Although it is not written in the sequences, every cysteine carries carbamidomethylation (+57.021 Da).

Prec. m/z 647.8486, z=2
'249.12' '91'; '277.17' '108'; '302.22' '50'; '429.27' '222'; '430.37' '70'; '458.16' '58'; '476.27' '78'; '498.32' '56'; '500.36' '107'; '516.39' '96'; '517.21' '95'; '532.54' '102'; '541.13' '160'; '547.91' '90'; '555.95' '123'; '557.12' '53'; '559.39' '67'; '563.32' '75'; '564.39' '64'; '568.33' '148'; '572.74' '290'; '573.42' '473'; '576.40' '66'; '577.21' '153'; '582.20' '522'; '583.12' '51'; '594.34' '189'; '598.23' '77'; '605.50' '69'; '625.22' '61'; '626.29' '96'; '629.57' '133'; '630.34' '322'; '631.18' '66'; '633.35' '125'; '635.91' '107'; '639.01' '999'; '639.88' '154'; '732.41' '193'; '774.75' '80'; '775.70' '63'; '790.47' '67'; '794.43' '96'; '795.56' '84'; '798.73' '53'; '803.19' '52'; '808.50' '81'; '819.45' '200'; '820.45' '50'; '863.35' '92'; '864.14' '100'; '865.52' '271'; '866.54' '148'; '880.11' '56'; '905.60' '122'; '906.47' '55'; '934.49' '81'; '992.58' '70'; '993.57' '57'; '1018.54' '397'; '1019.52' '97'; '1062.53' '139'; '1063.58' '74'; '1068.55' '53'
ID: IYLDKVSN[Deamidated]QTL
Estimated confidence: high
Calculated monoisotopic mass: 1293.6816 Da
Share of listed intensity explained: 44%
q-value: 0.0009
From protein: Alpha-2-macroglobulin (A2M, P01023)
Protein positions: 1417-1427
Measured neutral mass: 1293.683 Da
Fragment ions:
ion	m/z
y4	476.27
y5	563.32
y7	790.47
y9	1018.54
b2	277.17
b5	633.35
b6	732.41
b7	819.45
b8	934.49
b9	1062.53
y4-H2O	458.16
b10-H2O 2+	573.42
a2	249.12
b10 2+ or y10-H2O 2+	582.20
p-H2O 2+	639.01
b7 13C	820.45
y9 13C	1019.52
b9 13C	1063.58

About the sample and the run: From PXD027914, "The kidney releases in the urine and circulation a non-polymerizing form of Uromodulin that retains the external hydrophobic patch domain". Organism(s): Homo sapiens. Experimental condition: method: Orbitrap Fusion Lumos, chymotrypsin digest, CID. Protein digestion was performed with chymotrypsin. Acquired with CID fragmentation. Fragment tolerance: 0.5 m/z.